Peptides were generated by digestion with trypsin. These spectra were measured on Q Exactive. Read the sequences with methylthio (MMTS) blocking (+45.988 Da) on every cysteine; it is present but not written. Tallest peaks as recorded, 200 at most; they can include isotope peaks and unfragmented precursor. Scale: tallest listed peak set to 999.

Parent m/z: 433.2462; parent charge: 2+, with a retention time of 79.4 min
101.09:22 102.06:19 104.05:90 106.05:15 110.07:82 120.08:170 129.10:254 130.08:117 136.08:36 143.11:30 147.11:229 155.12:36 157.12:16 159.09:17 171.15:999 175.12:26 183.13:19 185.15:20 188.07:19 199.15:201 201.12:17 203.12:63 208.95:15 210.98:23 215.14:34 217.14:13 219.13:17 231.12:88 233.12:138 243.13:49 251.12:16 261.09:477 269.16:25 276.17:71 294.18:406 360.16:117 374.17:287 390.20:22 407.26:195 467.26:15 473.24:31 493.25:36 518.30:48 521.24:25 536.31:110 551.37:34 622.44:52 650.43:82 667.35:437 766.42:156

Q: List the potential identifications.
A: VVMELFK (very strong)

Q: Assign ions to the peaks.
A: 102.06: imm E, 104.05: imm M, 120.08: imm F, 129.10: y1-H2O+, 147.11: y1+, 171.15: a2+, 199.15: b2+, 276.17: y2-H2O+, 294.18: y2+, 360.16: int(VME), 374.17: int(MEL), 390.20: int(ELF), 407.26: y3+, 473.24: int(VMEL), 518.30: y4-H2O+, 521.24: int(MELF), 536.31: y4+, 667.35: y5+, 766.42: y6+

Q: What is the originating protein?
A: Peptidyl-prolyl cis-trans isomerase (KY290_007318, A0ABQ7W7V7), residues 21 to 27.